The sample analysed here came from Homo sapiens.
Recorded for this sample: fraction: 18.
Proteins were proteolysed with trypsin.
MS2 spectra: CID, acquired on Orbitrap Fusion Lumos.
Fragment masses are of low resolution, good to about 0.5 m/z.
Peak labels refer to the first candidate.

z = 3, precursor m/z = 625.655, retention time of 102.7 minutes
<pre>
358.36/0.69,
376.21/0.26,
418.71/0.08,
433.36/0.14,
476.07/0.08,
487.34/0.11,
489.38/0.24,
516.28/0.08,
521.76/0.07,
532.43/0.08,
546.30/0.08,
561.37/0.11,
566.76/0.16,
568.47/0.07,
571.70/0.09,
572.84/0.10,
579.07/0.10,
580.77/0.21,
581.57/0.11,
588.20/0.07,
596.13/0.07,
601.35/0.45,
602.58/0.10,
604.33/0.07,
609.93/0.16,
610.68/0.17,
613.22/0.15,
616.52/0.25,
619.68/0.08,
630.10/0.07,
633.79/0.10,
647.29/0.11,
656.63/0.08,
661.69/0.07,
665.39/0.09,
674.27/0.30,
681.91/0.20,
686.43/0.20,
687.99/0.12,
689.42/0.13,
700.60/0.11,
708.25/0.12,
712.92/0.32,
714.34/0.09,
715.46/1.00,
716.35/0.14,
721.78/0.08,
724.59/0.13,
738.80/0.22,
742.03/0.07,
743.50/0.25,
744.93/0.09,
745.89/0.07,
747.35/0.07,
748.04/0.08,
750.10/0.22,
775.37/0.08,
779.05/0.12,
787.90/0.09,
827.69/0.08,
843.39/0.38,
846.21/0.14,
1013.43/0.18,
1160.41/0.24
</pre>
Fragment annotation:
376.21 y1
489.38 y2
715.46 y4
572.84 y8++
601.35 y9++
686.43 y11++
743.50 y12++
779.05 y13++
843.39 y14++
674.27 b6
1013.43 b10
1160.41 b11
580.77 b11++
571.70 b11-H2O++
358.36 y4++ or y1-H2O
619.68 precursor-H2O+++
716.35 y4 13C
Proposed peptide: [Acetyl]-M[Oxidation]EANGLGPQGFPELK[TMT6plex] (near certain)
Modified residues: acetylation on the N-terminus, oxidation on M1 and a TMT 6/10/11-plex tag on K15 | Chemical formula: C80[13C]4H132N19[15N]O26S | Explained intensity: 48% | Cleavages seen: 10 of 14 | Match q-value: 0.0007 | Protein match: Uroporphyrinogen decarboxylase (UROD, P06132) | Residues: 1-15 | Taxon: Homo sapiens | Precursor neutral mass: 1873.943 Da | Stretches of unproven order: G5-L6, P8-G10, P12-E13